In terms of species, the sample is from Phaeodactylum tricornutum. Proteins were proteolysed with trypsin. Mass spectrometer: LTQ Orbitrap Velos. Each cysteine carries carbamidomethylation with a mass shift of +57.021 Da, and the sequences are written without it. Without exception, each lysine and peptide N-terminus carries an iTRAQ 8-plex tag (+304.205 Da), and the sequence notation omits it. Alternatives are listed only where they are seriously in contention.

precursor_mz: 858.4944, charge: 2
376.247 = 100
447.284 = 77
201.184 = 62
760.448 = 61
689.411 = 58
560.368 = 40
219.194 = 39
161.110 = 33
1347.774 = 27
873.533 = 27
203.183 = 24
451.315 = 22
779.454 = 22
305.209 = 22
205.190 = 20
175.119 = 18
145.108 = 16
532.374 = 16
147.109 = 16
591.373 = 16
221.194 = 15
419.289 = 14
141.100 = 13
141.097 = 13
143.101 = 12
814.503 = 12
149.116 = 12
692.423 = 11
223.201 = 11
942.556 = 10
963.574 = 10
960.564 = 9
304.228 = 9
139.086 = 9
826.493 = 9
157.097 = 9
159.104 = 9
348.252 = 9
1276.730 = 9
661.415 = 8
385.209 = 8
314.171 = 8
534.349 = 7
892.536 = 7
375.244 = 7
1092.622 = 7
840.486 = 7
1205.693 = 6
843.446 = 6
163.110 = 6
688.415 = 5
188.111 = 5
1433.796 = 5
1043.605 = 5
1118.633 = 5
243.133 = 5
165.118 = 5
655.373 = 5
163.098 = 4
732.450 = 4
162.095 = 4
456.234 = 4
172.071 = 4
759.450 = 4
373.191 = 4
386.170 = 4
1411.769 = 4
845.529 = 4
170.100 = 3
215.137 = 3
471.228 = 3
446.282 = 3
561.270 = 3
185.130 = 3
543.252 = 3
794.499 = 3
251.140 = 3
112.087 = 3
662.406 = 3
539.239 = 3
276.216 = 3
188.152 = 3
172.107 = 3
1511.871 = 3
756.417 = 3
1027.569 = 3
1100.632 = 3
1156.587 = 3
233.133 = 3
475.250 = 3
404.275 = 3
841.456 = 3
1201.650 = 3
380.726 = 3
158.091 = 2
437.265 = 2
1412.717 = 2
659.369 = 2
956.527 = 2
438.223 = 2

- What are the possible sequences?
  AALEALSTGM[Oxidation]K (0.99)

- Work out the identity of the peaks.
  - internal LE-CO, 215.137
- internal LE, 243.133
- whole tag, 305.209
- internal ALE, 314.171
- a1, 348.252
- b1, 376.247
- internal ALEA, 385.209
- a2, 419.289
- b2, 447.284
- y1, 451.315
- a3, 532.374
- y2-CH4SO, 534.349
- b3, 560.368
- y3-CH4SO, 591.373
- y3, 655.373
- a4, 661.415
- b4, 689.411
- y4-CH4SO, 692.423
- a5, 732.450
- y4, 756.417
- b5, 760.448
- y5-CH4SO, 779.454
- p-CH4SO++, 826.493
- y5, 843.446
- a6, 845.529
- b6, 873.533
- y6-CH4SO, 892.536
- b7-H2O, 942.556
- y6, 956.527
- b7, 960.564
- y7-CH4SO, 963.574
- y7, 1027.569
- b8-H2O, 1043.605
- b9-H2O, 1100.632
- b9, 1118.633
- y9-CH4SO, 1205.693
- y10-CH4SO, 1276.730

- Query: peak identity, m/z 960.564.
  The peak at m/z 960.564 belongs to b7, i.e. the first 7 residues (AALEALS), charge 1+.